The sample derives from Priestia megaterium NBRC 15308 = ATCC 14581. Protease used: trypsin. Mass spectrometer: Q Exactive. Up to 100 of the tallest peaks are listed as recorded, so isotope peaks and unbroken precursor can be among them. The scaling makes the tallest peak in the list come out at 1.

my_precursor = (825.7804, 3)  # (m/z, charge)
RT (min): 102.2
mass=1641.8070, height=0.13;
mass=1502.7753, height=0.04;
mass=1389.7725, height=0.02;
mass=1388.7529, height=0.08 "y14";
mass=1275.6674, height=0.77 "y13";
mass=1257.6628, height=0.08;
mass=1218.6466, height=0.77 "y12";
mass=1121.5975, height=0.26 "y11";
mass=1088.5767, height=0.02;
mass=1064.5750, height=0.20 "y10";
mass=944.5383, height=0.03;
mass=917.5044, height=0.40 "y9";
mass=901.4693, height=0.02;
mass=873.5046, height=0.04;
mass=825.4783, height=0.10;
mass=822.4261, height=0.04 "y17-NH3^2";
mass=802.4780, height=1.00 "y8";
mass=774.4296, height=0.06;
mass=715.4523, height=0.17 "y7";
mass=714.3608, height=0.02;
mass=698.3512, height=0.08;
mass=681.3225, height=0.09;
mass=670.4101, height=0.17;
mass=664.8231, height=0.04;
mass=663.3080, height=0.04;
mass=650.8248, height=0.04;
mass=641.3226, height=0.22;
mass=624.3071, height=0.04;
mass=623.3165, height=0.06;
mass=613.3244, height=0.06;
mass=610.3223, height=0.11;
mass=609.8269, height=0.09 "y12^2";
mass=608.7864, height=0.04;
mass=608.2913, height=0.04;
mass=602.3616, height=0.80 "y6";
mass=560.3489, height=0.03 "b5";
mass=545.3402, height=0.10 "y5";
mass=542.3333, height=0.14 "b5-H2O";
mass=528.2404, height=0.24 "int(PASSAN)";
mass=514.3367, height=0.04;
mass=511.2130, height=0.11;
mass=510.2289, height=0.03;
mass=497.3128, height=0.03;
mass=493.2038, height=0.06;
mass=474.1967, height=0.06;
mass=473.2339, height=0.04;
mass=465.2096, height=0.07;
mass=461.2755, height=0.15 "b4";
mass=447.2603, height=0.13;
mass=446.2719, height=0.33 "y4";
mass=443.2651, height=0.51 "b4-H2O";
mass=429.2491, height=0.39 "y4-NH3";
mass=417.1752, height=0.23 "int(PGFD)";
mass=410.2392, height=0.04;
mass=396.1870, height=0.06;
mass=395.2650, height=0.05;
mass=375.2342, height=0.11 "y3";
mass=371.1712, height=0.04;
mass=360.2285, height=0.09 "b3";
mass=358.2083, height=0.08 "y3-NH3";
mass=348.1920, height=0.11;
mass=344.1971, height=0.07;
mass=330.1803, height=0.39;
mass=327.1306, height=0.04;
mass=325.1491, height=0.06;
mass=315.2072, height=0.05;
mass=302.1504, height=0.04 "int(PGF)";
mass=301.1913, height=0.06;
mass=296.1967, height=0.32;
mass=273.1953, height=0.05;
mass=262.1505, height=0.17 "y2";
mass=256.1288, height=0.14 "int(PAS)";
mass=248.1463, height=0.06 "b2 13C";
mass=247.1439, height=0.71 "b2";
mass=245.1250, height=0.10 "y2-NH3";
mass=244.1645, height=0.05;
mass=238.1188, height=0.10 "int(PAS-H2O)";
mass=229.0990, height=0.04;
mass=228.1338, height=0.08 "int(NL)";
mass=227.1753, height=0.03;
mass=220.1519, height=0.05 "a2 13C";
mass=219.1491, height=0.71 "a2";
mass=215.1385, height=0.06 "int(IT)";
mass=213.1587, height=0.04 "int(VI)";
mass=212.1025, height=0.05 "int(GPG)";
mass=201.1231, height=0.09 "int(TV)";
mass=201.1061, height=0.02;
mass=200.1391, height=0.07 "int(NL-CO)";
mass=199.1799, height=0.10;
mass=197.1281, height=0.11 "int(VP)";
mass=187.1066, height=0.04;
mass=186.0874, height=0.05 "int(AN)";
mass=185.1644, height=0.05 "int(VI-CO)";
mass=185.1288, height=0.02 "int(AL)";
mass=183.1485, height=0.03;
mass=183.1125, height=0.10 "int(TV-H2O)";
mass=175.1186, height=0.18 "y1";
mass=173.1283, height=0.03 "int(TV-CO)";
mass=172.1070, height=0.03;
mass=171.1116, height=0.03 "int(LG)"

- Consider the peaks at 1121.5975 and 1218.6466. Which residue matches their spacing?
  The residue matching the gap of 97.0491 is proline (P), residue mass 97.0528.

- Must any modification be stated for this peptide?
  No modification to report.

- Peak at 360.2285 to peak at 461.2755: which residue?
  The difference is 101.0470, which corresponds to threonine (T), residue mass 101.0477.

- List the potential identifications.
  FVITVPASSANLGPGFDSIGVALSR [very strong]
Looks chimeric with: LPNDVEERDFIVVDPMLATGGSAVEAINSLK (4+), giving 774.4296 is y7 | 873.5046 is y8 | 944.5383 is y9 | 1641.8070 is b14